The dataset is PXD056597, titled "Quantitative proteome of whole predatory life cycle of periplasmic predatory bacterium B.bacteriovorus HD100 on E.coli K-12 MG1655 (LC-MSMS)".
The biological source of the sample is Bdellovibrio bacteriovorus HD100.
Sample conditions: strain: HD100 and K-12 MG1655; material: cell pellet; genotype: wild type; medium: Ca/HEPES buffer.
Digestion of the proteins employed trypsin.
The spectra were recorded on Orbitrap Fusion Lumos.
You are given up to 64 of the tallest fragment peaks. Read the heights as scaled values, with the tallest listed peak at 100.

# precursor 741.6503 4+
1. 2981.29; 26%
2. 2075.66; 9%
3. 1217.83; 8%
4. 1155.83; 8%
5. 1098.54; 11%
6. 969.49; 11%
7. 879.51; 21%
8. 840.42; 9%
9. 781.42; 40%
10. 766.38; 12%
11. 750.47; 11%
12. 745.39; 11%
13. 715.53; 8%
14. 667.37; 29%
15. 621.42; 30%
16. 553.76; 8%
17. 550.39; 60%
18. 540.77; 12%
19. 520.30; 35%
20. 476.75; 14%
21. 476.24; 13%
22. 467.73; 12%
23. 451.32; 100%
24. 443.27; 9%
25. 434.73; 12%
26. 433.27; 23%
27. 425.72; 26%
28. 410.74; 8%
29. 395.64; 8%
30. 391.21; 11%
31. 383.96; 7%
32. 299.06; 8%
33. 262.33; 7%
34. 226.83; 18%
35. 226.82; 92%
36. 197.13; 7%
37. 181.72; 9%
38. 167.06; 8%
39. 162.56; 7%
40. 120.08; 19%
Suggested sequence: [+304.2071]-QSFNSTESSPVVFVASIEEAVK[+304.2071]
Est. probability: 99%
Alternatives: n/a
Chemical formula: C120[13C]14H213N27[15N]4O43 | Intensity explained: 52% | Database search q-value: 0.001 | Protein's organism: Bdellovibrio bacteriovorus | Observed mass: 2962.572 Da
Annotated peaks:
mz,ion
120.08,immonium F
197.13,int(PV)
433.27,b1
443.27,int(PVVF)
451.32,y1
520.30,b2
550.39,y2
621.42,y3
667.37,b3
750.47,y4
781.42,b4
879.51,y5
969.49,b6
1098.54,b7